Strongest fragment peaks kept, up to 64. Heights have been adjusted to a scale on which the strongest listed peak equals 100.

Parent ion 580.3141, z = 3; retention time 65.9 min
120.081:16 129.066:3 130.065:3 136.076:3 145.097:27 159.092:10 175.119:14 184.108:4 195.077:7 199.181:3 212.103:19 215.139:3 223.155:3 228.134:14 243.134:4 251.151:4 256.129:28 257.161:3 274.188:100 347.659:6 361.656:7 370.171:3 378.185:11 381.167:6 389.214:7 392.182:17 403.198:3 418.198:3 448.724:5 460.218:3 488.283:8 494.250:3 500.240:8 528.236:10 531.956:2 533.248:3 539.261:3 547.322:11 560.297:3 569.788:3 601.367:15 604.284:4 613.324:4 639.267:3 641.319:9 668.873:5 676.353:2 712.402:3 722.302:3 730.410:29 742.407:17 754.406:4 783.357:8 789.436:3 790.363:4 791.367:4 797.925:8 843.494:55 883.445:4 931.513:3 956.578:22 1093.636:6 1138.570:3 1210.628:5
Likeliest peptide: [Delta:H(2)C(2)]-TQFGWHIIELVDVR (prob. 85%)
Modified residues: an acetaldehyde adduct on the N-terminus | Theoretical neutral mass: 1737.9202 Da | Error: +0.1 ppm | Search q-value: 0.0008 | Protein match: peptidylprolyl isomerase (H16_A1514, Q0KBH5) | Position in protein: 208-221 | Measured neutral mass: 1737.920 Da
Annotation: Imm-F at 120.08, Imm-W at 159.09, y1 at 175.12, internal IE-CO at 215.14, internal HI-CO at 223.16, a2 at 228.13, internal IE at 243.13, internal HI at 251.15, b2 at 256.13, y2-NH3 at 257.16, y2 at 274.19, internal GWH at 381.17, y3 at 389.21, b6++ at 392.18, b3 at 403.20, b7++ at 448.72, b4 at 460.22, y4 at 488.28, internal GWHI at 494.25, internal FGWH at 528.24, y9++ at 547.32, b9++ at 569.79, y5 at 601.37, y11++ at 668.87, y6-H2O at 712.40, y6 at 730.41, y12++ at 742.41, b6 at 783.36, y13-NH3++ at 797.93, y7 at 843.49, y8 at 956.58, y9 at 1093.64, b9 at 1138.57

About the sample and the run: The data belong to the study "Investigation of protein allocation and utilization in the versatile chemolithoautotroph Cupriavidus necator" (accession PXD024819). Sample: Cupriavidus necator H16. Conditions of this sample: strain: H16 (DSM 428); genome: GCA_000009285.2; material: whole cells; setting: chemostat steady state; medium: minimal medium, ammonium limitation (fructose carbon source); dilution rate: 0.25 per hour. Cleavage enzyme: trypsin. Instrument used: Q Exactive HF. Fragmentation used: HCD.